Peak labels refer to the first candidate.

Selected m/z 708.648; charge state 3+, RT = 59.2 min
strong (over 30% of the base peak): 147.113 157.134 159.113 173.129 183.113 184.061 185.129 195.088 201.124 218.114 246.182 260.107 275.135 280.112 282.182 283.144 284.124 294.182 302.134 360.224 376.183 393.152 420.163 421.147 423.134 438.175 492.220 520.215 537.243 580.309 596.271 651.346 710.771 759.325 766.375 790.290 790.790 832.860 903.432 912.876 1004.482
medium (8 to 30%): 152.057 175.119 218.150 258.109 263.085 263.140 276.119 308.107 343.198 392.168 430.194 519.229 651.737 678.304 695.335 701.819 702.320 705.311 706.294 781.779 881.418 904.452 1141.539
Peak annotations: 147.113 -> y1+, 246.182 -> y2+, 360.224 -> y3+, 580.309 -> y5+, 651.346 -> y6+, 766.375 -> y7+, 903.432 -> y8+, 1004.482 -> y9+, 1141.539 -> y10+, 701.819 -> y12++, 759.325 -> y13++, 832.860 -> y14++, 912.876 -> y15++, 201.124 -> b2+, 343.198 -> y3-NH3+, 183.113 -> b2-H2O+, 282.182 -> b3-H2O+, 173.129 -> a2+, 423.134 -> int(C[Carbamidomethyl]FD), 702.320 -> y12++ M+1
Putative peptide: LSVC[Carbamidomethyl]FDTC[Carbamidomethyl]HTHDAGYNVK, probability 99%
Mods: carbamidomethylation on C4 and carbamidomethylation on C8
Matched intensity: 37%
Bond coverage: 14 of 17
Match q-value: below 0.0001
Protein's organism: Staphylococcus aureus
Measured neutral mass: 2122.922 Da

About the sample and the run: Sample: Staphylococcus aureus. The sample: strain: SA191REV (sequence type 239); material: cells; medium: LB. Digestion: trypsin. Data were collected on Q Exactive HF.